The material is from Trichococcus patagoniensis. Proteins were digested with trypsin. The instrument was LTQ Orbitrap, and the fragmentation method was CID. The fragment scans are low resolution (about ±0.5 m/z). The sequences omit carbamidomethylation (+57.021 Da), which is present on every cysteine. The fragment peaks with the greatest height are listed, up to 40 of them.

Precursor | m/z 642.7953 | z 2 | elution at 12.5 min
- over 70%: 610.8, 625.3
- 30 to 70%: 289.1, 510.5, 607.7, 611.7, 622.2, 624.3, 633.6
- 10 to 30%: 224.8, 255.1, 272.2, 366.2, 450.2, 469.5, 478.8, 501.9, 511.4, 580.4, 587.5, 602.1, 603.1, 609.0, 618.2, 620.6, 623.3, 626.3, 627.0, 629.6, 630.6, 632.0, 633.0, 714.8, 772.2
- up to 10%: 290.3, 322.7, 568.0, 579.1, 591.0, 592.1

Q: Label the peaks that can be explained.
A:
b3 366.2
y4 450.2
y5 587.5
prec-H2O++ 633.6
y7 772.2

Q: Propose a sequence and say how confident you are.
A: TYTM(ox)GQHGFAR [99%]